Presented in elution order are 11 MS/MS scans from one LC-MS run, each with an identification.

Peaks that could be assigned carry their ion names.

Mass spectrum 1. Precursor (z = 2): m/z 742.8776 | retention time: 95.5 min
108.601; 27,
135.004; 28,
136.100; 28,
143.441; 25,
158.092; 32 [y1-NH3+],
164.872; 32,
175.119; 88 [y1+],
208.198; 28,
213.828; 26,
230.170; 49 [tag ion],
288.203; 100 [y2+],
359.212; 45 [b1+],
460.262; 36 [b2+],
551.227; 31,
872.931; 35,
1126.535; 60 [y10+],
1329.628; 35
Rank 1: (+229.16)-ETTMTSSTEIR - 90%
Modifications: a TMT 6/10/11-plex tag on the N-terminus
Precursor error: +1.0 ppm
Explained intensity: 58%

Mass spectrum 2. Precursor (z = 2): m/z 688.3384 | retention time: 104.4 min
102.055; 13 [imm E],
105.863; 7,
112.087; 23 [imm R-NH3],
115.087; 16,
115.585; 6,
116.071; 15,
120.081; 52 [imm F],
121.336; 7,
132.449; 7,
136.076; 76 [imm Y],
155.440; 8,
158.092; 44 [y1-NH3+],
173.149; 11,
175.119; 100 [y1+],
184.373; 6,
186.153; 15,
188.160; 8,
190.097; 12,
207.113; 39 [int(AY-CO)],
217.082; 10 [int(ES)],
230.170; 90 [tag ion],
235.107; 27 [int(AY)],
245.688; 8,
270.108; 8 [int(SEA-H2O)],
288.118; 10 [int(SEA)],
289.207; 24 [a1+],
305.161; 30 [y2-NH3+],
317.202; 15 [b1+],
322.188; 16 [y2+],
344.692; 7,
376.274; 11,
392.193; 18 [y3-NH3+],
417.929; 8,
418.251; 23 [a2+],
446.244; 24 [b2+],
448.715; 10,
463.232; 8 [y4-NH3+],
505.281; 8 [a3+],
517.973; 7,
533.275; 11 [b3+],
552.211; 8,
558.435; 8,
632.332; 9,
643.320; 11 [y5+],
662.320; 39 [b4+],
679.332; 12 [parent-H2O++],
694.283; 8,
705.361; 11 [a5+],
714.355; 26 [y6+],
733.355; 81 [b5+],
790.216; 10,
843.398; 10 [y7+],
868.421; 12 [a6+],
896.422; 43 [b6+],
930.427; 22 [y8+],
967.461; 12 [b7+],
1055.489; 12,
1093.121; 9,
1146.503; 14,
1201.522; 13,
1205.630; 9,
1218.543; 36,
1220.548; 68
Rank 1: (+229.16)-SESEAYASFR - 99%
Modifications: a TMT 6/10/11-plex tag on the N-terminus
Precursor error: +0.3 ppm
Explained intensity: 72%

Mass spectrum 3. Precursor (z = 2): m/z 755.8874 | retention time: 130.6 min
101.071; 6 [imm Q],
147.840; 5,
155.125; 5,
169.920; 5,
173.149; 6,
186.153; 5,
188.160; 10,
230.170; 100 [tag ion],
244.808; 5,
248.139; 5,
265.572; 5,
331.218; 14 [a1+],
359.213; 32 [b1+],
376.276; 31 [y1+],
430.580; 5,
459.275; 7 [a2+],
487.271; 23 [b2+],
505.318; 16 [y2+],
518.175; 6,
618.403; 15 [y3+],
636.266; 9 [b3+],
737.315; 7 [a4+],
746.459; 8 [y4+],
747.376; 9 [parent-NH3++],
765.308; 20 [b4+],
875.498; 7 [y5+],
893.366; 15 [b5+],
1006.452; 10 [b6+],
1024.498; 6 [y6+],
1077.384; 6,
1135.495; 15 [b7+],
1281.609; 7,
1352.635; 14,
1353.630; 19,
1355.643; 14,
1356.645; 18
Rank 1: (+229.16)-EQC(+45.99)EQLEK(+229.16) - 99%
Modifications: a TMT 6/10/11-plex tag on the N-terminus, methylthio (MMTS) blocking on C3 and a TMT 6/10/11-plex tag on K8
Precursor error: +2.0 ppm
Explained intensity: 71%

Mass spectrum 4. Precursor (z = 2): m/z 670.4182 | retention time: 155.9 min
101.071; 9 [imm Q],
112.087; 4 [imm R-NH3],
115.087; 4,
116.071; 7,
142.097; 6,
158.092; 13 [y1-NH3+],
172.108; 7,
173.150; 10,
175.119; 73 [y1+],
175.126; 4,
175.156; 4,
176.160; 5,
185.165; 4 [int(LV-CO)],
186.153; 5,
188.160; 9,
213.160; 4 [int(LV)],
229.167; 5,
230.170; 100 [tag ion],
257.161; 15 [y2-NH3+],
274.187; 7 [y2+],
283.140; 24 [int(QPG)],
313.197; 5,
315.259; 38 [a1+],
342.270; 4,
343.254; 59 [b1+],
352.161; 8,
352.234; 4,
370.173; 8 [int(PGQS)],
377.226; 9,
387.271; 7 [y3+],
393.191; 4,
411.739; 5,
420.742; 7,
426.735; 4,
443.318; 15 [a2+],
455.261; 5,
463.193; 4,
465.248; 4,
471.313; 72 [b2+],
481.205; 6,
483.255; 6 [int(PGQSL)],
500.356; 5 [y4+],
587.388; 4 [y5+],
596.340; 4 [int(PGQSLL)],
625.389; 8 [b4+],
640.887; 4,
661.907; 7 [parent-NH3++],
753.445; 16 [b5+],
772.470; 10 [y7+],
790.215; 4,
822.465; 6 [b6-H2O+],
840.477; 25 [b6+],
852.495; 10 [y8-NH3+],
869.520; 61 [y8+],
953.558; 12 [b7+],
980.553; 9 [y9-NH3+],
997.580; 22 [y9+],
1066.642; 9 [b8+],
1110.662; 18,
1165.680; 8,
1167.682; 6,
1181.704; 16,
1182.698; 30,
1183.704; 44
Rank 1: (+229.16)-LQPGQSLLVR - 99%
Modifications: a TMT 6/10/11-plex tag on the N-terminus
Precursor error: +2.4 ppm
Explained intensity: 72%

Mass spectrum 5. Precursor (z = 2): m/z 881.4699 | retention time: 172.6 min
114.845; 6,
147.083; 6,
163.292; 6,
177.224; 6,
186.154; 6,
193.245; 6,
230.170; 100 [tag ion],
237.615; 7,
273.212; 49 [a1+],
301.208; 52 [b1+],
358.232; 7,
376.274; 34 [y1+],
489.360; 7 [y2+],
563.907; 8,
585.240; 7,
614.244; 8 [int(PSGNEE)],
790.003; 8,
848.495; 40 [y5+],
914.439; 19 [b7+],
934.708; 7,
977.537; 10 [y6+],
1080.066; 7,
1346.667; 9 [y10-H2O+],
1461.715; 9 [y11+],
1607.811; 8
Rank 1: (+229.16)-APSGNEEPC(+45.99)LLK(+229.16) - 90%
Modifications: a TMT 6/10/11-plex tag on the N-terminus, methylthio (MMTS) blocking on C9 and a TMT 6/10/11-plex tag on K12
Precursor error: +2.6 ppm
Explained intensity: 78%

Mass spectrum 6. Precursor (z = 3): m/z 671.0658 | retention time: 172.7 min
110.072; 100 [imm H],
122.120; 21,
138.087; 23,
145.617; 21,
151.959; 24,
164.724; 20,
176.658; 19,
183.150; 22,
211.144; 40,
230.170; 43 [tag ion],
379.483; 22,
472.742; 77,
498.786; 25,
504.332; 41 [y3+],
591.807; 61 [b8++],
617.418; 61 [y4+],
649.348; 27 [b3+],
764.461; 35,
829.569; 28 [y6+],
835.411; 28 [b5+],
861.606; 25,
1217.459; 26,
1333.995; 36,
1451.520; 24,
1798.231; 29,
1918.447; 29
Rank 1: (+229.16)-YQQEGHPLIVLAGK(+229.16) - 90%
Modifications: a TMT 6/10/11-plex tag on the N-terminus and a TMT 6/10/11-plex tag on K14
Precursor error: +4.4 ppm
Explained intensity: 43%

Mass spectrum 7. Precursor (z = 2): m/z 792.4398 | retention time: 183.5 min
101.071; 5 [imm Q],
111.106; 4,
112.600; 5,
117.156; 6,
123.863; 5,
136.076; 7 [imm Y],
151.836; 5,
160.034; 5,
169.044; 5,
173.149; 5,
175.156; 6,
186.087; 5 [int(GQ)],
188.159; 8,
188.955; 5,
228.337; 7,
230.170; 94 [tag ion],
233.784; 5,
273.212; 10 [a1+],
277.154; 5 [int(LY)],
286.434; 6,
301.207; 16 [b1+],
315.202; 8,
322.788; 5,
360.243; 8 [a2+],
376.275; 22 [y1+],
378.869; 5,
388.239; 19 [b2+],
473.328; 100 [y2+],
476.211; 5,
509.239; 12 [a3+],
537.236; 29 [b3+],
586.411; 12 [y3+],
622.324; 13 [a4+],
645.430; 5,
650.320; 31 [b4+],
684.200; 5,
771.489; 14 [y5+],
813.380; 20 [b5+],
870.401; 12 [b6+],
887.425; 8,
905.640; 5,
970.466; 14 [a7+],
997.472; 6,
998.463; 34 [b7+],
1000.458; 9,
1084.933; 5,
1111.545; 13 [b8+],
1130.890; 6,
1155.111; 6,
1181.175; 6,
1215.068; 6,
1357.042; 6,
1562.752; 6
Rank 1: (+229.16)-ASC(+45.99)LYGQLPK(+229.16) - 99%
Modifications: a TMT 6/10/11-plex tag on the N-terminus, methylthio (MMTS) blocking on C3 and a TMT 6/10/11-plex tag on K10
Precursor error: +2.1 ppm
Explained intensity: 74%

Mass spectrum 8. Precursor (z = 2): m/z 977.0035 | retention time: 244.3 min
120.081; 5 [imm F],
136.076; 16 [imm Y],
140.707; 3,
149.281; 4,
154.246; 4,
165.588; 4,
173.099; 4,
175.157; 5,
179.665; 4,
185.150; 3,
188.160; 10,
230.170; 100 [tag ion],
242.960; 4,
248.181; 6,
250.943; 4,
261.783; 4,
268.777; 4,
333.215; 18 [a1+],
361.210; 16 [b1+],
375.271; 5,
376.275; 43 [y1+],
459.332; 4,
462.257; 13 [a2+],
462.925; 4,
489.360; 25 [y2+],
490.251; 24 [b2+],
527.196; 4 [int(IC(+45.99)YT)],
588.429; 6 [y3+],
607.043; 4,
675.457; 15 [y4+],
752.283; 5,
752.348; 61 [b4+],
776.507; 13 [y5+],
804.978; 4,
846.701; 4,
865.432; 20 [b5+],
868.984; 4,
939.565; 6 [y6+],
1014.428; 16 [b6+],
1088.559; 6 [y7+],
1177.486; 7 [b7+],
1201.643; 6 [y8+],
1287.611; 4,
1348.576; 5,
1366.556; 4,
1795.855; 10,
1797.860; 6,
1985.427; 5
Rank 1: (+229.16)-MEFDIC(+45.99)YTSVLK(+229.16) - 99%
Modifications: a TMT 6/10/11-plex tag on the N-terminus, methylthio (MMTS) blocking on C6 and a TMT 6/10/11-plex tag on K12
Precursor error: +3.1 ppm
Explained intensity: 76%

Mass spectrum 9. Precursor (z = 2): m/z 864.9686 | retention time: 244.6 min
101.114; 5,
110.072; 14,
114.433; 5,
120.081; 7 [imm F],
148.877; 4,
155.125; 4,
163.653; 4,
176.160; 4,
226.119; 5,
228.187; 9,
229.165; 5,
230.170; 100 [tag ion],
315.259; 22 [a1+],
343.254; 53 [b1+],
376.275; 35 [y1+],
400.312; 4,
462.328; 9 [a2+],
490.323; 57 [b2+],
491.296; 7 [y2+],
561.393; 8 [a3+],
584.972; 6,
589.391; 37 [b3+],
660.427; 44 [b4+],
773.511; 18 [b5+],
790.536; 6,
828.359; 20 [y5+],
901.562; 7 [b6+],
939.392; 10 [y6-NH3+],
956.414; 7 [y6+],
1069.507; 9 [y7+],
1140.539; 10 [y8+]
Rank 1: (+229.16)-LFVALQGC(+45.99)MDK(+229.16) - 99%
Modifications: a TMT 6/10/11-plex tag on the N-terminus, methylthio (MMTS) blocking on C8 and a TMT 6/10/11-plex tag on K11
Precursor error: +2.8 ppm
Explained intensity: 86%

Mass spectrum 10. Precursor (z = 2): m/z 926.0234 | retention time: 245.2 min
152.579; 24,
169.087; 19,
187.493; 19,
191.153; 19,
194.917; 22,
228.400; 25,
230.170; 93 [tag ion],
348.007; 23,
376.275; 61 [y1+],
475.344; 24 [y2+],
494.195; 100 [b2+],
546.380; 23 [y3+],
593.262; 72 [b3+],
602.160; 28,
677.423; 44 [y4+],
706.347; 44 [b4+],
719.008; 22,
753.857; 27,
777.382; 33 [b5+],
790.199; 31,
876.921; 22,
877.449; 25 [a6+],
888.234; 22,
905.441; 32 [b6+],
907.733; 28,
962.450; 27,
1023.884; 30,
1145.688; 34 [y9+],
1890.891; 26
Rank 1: (+229.16)-C(+45.99)DVIAQGIVMAVK(+229.16) - 99%
Modifications: a TMT 6/10/11-plex tag on the N-terminus, methylthio (MMTS) blocking on C1 and a TMT 6/10/11-plex tag on K13
Precursor error: +4.8 ppm
Explained intensity: 59%

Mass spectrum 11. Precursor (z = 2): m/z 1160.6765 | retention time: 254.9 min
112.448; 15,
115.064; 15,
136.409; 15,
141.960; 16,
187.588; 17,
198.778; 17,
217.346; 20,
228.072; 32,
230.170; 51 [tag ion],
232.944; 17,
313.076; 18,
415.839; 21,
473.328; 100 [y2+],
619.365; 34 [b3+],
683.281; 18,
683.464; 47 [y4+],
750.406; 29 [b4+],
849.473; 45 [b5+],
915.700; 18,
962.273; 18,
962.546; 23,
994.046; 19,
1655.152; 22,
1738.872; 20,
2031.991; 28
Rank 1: (+229.16)-LFEMVLGSAPYSIPLPK(+229.16) - 90%
Modifications: a TMT 6/10/11-plex tag on the N-terminus and a TMT 6/10/11-plex tag on K17
Precursor error: +2.9 ppm
Explained intensity: 45%

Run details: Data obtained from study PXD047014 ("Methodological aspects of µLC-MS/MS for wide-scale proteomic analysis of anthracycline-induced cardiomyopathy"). In terms of species, the sample is from Oryctolagus cuniculus. LV myocardium lysed in SDC/urea, TCEP/MMTS, acetone precipitation, Lys-C/trypsin digestion, TMT 10-plex labelling and pooling, high-pH reversed-phase fractionation, microflow (HALO C18, 1 mm) or nanoflow LC on Q Exactive Plus, positive mode MS2. Sample details: strain: New Zealand White; material: left ventricular myocardium; tmt channels: daunorubicin-treated and saline control, 3 animals each. Digestion of the proteins employed trypsin. Note that fragmentation was by HCD.